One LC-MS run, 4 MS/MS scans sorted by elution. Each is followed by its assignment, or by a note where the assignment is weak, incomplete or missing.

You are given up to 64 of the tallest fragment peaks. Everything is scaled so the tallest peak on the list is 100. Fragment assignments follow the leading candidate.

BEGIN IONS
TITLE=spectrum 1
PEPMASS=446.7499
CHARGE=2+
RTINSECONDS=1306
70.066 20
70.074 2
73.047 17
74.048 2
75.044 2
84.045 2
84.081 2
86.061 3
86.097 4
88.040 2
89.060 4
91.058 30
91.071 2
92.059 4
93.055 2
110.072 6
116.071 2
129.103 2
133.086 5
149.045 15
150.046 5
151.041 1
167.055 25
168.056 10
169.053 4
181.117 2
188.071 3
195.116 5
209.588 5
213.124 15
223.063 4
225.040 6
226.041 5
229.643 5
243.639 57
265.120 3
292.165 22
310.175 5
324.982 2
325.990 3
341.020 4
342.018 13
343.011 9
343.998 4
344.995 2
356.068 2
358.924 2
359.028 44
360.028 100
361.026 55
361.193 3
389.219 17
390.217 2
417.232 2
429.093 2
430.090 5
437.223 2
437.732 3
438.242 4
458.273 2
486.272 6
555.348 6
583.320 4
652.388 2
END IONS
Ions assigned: no ion series assigned
Peptide: unassigned

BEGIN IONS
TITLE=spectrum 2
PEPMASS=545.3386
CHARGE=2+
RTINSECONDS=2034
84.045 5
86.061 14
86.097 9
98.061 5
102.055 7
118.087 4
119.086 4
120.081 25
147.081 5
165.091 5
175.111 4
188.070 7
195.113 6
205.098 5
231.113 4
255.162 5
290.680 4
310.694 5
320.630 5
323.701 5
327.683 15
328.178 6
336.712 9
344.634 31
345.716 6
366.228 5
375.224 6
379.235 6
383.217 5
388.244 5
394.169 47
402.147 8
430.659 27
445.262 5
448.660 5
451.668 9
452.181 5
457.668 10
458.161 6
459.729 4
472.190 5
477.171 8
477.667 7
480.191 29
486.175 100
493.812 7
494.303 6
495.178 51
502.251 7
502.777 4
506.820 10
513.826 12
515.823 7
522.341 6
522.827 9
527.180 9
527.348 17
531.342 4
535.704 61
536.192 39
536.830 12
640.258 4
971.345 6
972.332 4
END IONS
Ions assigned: no ion series assigned
Peptide: unidentified

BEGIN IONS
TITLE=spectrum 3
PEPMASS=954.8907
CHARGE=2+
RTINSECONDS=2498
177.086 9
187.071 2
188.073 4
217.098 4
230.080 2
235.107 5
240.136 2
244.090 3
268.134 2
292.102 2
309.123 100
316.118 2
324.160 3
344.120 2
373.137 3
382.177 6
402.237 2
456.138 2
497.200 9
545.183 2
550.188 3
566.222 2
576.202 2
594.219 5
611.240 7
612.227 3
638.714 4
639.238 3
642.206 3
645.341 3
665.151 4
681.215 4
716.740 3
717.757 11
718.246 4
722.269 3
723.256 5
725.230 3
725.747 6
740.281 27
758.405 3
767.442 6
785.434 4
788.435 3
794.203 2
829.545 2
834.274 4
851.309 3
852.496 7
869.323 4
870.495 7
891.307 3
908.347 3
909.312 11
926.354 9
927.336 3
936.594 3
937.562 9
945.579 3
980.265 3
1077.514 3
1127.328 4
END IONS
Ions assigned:
235.107 → b_2 +FS
382.177 → b_3 +F
611.240 → b_5 +ND
740.281 → b_6 +E
869.323 → b_7 +E
550.188 → y_5-H2O
217.098 → b_2-H2O
594.219 → b_5-NH3
722.269 → b_6-H2O
723.256 → b_6-NH3
851.309 → b_7-H2O
Peptide: FSFNDEEMKNVM[Oxidation]DSSN-[Amidated] (confidence 0.60); alternatively FSFNDEEM[Oxidation]KNVMDSSN-[Amidated] (confidence 0.15); alternatively none of these (confidence 0.25)
The site of the modification is ambiguous.

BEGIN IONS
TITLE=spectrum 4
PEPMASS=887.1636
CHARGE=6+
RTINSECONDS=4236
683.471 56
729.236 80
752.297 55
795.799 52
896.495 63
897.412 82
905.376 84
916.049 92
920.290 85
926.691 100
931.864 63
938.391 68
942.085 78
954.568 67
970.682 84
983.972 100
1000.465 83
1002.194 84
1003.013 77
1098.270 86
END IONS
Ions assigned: no ion series assigned
Peptide: no confident match

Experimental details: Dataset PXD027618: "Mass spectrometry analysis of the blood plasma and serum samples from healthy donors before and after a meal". Sample organism: Homo sapiens. Sample details: material: blood serum; clinical group: healthy; extract: endogenous peptides (below 10 kDa ultrafiltrate, C18 desalted). The peptides were measured without protease digestion. The spectra were recorded on Q Exactive HF.